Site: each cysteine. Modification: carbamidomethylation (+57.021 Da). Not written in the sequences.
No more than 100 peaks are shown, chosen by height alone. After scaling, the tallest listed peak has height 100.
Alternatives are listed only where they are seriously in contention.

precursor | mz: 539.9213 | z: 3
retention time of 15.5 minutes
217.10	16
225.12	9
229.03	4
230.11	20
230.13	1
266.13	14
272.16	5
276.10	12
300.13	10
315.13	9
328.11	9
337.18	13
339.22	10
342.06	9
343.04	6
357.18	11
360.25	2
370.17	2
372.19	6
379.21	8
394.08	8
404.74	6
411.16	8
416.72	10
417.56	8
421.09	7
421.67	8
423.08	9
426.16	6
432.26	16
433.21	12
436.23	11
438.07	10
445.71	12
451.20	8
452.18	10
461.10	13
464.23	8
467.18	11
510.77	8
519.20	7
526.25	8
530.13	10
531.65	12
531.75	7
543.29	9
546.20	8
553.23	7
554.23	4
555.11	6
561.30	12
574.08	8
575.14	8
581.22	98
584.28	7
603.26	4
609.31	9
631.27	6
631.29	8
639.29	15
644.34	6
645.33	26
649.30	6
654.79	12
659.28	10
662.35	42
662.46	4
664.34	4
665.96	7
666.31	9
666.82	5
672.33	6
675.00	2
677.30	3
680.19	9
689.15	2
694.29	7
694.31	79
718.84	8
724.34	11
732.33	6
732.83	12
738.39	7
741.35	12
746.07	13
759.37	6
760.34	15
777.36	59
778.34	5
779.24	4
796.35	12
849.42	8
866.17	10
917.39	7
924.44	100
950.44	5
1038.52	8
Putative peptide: HQEGEIFDTEREK
Confidence: very strong, 99%
Mods: none
Molecular formula: C68H104N20O26
Error: -0.6 ppm
Matched intensity: 44%
Cleavages seen: 8 of 12
Observed mass: 1616.742 Da
Stretches of unproven order: H1-Q2, E3-G4, R11-K13
Labelled peaks: 266.13 b2, 315.13 int. QEG, 432.26 y3, 452.18 b4, 543.29 y4-H2O, 553.23 a5, 561.30 y4, 581.22 b5, 644.34 y5-H2O, 645.33 y5-NH3, 662.35 y5, 677.30 b6-NH3, 694.31 b6, 732.33 y12-NH3²⁺, 759.37 y6-H2O, 760.34 y6-NH3, 777.36 y6, 924.44 y7

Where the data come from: Sample: Bos taurus. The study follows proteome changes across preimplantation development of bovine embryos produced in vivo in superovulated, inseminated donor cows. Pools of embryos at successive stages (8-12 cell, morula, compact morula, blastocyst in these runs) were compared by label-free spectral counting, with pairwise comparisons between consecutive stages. Experimental condition: strain: Holstein (donor dams); material: pooled embryos; setting: developed in vivo; time: 8-12 cell stage. Cleavage enzyme: trypsin. The instrument was timsTOF Pro.